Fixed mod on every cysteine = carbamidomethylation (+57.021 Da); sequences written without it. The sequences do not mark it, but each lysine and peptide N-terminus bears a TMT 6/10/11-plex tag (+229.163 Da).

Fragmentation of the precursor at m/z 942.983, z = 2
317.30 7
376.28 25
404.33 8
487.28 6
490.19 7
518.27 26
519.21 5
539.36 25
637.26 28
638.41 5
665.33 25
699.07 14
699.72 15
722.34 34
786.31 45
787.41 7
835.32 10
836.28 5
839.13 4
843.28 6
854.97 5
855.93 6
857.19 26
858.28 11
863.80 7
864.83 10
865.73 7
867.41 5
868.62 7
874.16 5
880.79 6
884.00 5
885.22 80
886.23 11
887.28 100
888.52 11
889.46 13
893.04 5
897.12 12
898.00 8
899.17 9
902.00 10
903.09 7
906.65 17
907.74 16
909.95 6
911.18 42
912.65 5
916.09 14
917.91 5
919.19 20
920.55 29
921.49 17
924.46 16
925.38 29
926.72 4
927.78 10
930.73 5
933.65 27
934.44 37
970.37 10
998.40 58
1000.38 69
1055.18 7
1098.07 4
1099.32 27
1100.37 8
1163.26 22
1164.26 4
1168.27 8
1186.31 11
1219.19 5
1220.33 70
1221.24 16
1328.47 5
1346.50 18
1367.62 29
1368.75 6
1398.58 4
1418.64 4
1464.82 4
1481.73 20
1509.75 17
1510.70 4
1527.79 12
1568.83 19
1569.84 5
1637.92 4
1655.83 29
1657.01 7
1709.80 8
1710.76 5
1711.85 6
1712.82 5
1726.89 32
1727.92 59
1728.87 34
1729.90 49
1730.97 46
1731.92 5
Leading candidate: SSNFGYITSCYK
Estimated probability: 0.99
PTMs: only the fixed ones | Monoisotopic mass: 1883.9493 Da | Share of listed intensity explained: 50% | Cleavages seen: 11 of 11 | Protein match: PAN2-PAN3 deadenylation complex subunit PAN3 (PAN3, Q58A45) | Residues: 497-508
What each peak is: 317.30 [b1], 376.28 [y1], 404.33 [b2], 490.19 [a3], 518.27 [b3], 519.21 [b3 isotope], 539.36 [y2], 637.26 [a4], 665.33 [b4], 699.07 [y3], 722.34 [b5], 786.31 [y4], 787.41 [y4 isotope], 867.41 [b6-18], 885.22 [b6], 886.23 [b6 isotope], 887.28 [y5], 998.40 [b7], 1000.38 [y6], 1099.32 [b8], 1100.37 [b8 isotope], 1163.26 [y7], 1164.26 [y7 isotope], 1186.31 [b9], 1220.33 [y8], 1221.24 [y8 isotope], 1328.47 [b10-18], 1346.50 [b10], 1367.62 [y9], 1368.75 [y9 isotope], 1481.73 [y10], 1509.75 [b11], 1510.70 [b11 isotope], 1568.83 [y11], 1569.84 [y11 isotope]

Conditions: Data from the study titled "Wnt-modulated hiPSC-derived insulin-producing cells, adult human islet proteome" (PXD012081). The origin of the sample is Homo sapiens. The enzyme used for digestion was trypsin. Which instrument and fragmentation? Orbitrap Fusion and CID. Low-resolution MS/MS; allow 0.5 m/z on fragment masses.